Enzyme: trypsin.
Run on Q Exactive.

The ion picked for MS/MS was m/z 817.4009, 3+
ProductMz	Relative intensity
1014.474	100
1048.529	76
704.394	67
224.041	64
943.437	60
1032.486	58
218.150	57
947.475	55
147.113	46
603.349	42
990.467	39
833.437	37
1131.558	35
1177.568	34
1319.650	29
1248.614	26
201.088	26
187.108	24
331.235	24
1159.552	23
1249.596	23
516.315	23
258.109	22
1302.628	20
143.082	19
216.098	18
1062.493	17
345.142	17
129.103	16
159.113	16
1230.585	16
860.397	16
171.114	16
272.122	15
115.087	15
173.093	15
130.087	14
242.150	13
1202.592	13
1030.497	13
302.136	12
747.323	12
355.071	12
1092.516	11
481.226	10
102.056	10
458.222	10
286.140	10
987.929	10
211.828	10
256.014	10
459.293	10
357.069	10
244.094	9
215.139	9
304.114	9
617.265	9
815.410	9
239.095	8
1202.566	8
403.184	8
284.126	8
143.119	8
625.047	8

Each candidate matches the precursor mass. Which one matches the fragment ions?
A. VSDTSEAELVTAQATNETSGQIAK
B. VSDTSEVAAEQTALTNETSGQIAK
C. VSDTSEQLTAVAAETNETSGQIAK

C fits best.

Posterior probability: 0.99
Fragment assignments: immonium E 102.056; internal-AA-CO 115.087; y1-H2O 129.103; y1-NH3 130.087; internal-AA 143.082; internal-AV-CO 143.119; y1 147.113; a2 159.113; internal-AV 171.114; internal-TA 173.093; b2 187.108; internal-AE 201.088; internal-LT 215.139; internal-TN 216.098; y2 218.150; internal-QL 242.150; internal-NE 244.094; internal-EQ 258.109; b3-H2O 284.126; b3 302.136; internal-SDT 304.114; y3 331.235; internal-SEQ 345.142; b4 403.184; internal-SEQL 458.222; y4 459.293; y5 516.315; y6 603.349; y7 704.394; b7 747.323; y8 833.437; b8 860.397; b9-H2O 943.437; y9 947.475; b10-H2O 1014.474; b10 1032.486; y10 1048.529; b11 1131.558; y11-H2O 1159.552; y11 1177.568; b12 1202.592; y12-H2O 1230.585; y12 1248.614; y13-NH3 1302.628; y13 1319.650